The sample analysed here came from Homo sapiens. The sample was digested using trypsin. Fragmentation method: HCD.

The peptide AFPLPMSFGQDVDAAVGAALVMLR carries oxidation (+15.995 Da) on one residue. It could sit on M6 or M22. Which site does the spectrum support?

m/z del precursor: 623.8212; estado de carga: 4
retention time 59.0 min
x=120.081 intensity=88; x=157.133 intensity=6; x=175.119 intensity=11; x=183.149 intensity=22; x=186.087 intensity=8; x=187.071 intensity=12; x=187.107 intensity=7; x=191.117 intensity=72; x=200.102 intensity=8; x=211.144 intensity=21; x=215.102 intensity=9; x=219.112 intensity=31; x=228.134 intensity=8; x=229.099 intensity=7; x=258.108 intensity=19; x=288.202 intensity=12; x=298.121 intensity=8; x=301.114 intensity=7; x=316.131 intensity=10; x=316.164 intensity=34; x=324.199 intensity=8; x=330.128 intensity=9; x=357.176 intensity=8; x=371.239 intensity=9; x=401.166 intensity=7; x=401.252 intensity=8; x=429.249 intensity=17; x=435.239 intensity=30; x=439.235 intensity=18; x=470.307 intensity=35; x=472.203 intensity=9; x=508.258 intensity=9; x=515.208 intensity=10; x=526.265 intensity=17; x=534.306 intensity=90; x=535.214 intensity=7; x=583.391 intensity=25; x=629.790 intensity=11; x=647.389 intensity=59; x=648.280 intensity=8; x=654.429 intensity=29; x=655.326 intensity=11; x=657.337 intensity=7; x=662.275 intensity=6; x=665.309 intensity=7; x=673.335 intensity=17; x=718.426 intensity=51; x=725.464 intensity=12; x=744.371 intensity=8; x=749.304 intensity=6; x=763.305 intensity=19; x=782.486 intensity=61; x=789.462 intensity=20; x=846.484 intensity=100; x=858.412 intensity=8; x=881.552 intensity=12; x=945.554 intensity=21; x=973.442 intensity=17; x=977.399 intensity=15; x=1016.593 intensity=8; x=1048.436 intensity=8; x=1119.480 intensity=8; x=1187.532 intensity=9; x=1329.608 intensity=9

A fit to y4 at 534.306, y5 at 647.389 and y8 at 846.484 is obtained with M22 and not with M6. Site = M22; peptide = AFPLPMSFGQDVDAAVGAALVM[+15.9949]LR.

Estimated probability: 0.99
Marked peaks: 120.081 -> imm(F), 175.119 -> y1, 183.149 -> int. PL-CO, 186.087 -> int. GQ, 187.071 -> int. DA, 187.107 -> int. DV-CO, 191.117 -> a2, 200.102 -> int. GAA, 211.144 -> int. PL, 215.102 -> int. DV, 219.112 -> b2, 228.134 -> int. AVG, 229.099 -> int. PM, 258.108 -> int. DAA, 288.202 -> y2, 298.121 -> int. PMS-H2O, 301.114 -> int. GQD, 316.131 -> int. PMS, 316.164 -> b3, 324.199 -> y5²⁺, 330.128 -> int. DVD, 357.176 -> int. VDAA, 371.239 -> y3-CH4SO, 401.166 -> int. DVDA, 401.252 -> a4, 429.249 -> b4, 435.239 -> y3, 439.235 -> int. PLPM, 470.307 -> y4-CH4SO, 526.265 -> int. PLPMS, 534.306 -> y4, 583.391 -> y5-CH4SO, 647.389 -> y5, 648.280 -> int. PMSFGQ, 654.429 -> y6-CH4SO, 657.337 -> b6, 673.335 -> int. PLPMSF, 718.426 -> y6, 725.464 -> y7-CH4SO, 744.371 -> b7, 782.486 -> y8-CH4SO, 789.462 -> y7, 846.484 -> y8, 881.552 -> y9-CH4SO, 945.554 -> y9, 1016.593 -> y10